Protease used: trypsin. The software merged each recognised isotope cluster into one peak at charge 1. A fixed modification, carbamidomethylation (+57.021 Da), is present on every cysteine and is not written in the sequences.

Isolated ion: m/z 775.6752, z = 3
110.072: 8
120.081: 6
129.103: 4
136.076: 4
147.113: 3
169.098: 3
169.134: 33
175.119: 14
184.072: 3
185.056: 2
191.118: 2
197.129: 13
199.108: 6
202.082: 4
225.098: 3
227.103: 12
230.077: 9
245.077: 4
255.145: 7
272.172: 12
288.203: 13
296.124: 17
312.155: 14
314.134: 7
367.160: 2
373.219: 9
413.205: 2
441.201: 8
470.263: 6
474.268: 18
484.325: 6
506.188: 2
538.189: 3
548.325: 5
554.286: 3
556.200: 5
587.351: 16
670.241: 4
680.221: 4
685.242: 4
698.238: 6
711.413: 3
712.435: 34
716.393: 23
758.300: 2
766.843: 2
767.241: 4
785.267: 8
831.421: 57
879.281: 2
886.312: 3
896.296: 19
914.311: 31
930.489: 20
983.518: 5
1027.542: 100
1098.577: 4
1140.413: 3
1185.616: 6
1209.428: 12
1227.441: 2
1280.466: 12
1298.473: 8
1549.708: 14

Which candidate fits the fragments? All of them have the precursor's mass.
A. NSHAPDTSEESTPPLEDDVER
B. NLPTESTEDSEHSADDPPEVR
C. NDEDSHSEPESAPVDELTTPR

C - NDEDSHSEPESAPVDELTTPR. b and y ions matched in the spectrum: 2 for A, 1 for B and 19 for C.

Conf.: 0.99
Fragment assignments: 110.072 is Imm-H | 169.098 is int(AP) | 169.134 is int(PV-CO) | 175.119 is y1+ | 197.129 is int(PV) | 199.108 is int(TP) | 202.082 is a2+ | 225.098 is int(SH) | 227.103 is int(EP) | 230.077 is b2+ | 245.077 is int(DE) | 255.145 is y2-NH3+ | 272.172 is y2+ | 296.124 is int(SEP-H2O) | 312.155 is int(PVD) | 314.134 is int(SEP) | 373.219 is y3+ | 441.201 is int(PVDE) | 474.268 is y4+ | 506.188 is b9++ | 554.286 is int(PVDEL) | 587.351 is y5+ | 670.241 is a6+ | 680.221 is b6-H2O+ | 698.238 is b6+ | 716.393 is y6+ | 785.267 is b7+ | 831.421 is y7+ | 886.312 is a8+ | 896.296 is b8-H2O+ | 914.311 is b8+ | 930.489 is y8+ | 1027.542 is y9+ | 1098.577 is y10+ | 1140.413 is b10+ | 1185.616 is y11+ | 1209.428 is b11-H2O+ | 1227.441 is b11+ | 1280.466 is b12-H2O+ | 1298.473 is b12+